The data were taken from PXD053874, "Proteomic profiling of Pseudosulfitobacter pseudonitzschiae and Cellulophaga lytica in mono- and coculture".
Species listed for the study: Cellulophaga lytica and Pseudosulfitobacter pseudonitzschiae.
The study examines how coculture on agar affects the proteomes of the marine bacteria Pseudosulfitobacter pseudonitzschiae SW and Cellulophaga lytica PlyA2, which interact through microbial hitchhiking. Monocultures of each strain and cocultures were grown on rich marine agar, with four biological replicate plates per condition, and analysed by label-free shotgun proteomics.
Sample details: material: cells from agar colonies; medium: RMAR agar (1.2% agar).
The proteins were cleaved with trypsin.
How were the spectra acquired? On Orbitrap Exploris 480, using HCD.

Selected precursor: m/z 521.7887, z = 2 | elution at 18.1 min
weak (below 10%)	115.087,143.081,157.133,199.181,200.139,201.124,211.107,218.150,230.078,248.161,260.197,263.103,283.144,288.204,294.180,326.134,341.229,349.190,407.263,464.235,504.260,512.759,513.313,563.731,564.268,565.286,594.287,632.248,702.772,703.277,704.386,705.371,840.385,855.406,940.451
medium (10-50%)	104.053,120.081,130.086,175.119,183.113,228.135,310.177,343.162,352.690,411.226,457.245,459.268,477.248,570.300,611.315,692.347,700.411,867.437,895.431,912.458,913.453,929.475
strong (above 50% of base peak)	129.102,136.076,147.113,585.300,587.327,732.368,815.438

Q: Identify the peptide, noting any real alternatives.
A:
1. LNDLQGNLR | 99%

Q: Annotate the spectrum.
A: 175.119: y1+; 200.139: a2+; 211.107: b2-NH3+; 228.135: b2+; 288.204: y2+; 326.134: b3-NH3+; 343.162: b3+; 459.268: y4+; 570.300: y5-NH3+; 587.327: y5+; 700.411: y6+; 815.438: y7+; 912.458: y8-NH3+; 929.475: y8+
Likely interfering peptide: ALREDFYK, charge 2, m/z 521.27; its peaks: 147.113: y1+; 310.177: y2+; 341.229: b3+; 457.245: y3+; 585.300: b5+; 732.368: b6+; 895.431: b7+